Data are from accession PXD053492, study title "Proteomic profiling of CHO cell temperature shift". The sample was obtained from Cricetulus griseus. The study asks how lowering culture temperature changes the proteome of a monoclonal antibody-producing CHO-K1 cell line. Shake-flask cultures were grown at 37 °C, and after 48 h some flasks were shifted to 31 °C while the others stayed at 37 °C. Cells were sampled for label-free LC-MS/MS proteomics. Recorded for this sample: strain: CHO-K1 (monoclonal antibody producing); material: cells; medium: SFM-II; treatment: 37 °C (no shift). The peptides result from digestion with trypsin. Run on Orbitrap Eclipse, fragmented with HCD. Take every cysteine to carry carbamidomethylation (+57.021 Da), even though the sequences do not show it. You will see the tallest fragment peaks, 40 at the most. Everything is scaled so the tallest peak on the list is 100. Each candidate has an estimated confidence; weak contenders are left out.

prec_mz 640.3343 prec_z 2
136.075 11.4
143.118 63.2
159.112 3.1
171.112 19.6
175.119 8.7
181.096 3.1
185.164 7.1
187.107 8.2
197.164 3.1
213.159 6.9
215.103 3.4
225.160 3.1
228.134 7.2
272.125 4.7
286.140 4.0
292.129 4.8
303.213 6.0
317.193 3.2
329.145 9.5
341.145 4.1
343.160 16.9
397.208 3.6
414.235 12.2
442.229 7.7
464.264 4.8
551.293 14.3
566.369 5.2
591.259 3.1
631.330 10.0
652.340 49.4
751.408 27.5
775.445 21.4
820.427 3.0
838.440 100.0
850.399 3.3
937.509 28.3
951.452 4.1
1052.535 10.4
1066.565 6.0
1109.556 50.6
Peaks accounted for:
175.12,y1
317.19,y3
464.26,y4
551.29,y5
652.34,y6
751.41,y7
838.44,y8
937.51,y9
1052.54,y10
1109.56,y11
171.11,b2
228.13,b3
343.16,b4
442.23,b5
820.43,y8-H2O
143.12,a2
414.24,a5
631.33,parent-H2O^2
159.11,internal VS-CO
187.11,internal VS
215.10,internal DV
272.13,internal GDV
286.14,internal IGD
Candidate peptides:
#1 GIGDVSVTSFAAR (almost certain)
Elemental formula: C55H90N16O19 | Theoretical neutral mass: 1278.6568 Da | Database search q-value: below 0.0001 | Observed mass: 1278.654 Da